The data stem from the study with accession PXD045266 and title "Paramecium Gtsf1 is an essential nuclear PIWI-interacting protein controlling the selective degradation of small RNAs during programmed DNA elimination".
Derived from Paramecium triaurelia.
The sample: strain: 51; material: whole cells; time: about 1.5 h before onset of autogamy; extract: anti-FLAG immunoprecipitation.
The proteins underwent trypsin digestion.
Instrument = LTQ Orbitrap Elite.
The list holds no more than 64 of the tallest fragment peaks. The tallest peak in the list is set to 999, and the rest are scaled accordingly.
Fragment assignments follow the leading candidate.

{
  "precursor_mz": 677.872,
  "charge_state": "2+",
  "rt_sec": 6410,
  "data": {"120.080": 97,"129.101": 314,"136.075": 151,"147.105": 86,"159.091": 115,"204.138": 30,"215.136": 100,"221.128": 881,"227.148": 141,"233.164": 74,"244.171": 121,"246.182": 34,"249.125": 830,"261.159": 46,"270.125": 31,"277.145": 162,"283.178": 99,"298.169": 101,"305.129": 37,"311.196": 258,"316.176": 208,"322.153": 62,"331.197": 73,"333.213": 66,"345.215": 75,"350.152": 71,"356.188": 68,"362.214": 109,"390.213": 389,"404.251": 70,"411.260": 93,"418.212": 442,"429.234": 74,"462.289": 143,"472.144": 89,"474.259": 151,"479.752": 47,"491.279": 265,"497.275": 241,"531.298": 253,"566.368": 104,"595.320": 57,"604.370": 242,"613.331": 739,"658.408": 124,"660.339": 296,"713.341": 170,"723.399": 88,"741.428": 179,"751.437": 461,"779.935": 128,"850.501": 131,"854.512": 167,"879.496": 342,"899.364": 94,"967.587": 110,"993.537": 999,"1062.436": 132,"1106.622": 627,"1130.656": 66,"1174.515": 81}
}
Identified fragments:
* 120.080 = immonium F
* 129.101 = y1-H2O
* 221.128 = a2
* 233.164 = int FI-CO
* 246.182 = y2
* 249.125 = b2
* 261.159 = int FI
* 333.213 = y3
* 362.214 = b3
* 404.251 = y4
* 474.259 = y5-NH3
* 491.279 = y5
* 497.275 = y9++
* 604.370 = y6
* 751.437 = y7
* 879.496 = y8
* 993.537 = y9
* 1106.622 = y10
Possible identities:
- TFINQFLSASVK (99%)
Modified residues: none
Molecular formula: C63H99N15O18
Calculated monoisotopic mass: 1353.7293 Da
Intensity explained: 49%
Protein match: RAP domain-containing protein (POCTA_138.1.T0120374, A0A8S1SNH2)
Protein positions: 14-25
Neutral mass: 1353.729 Da
Residues the ladder does not order: T1-F2, V11-K12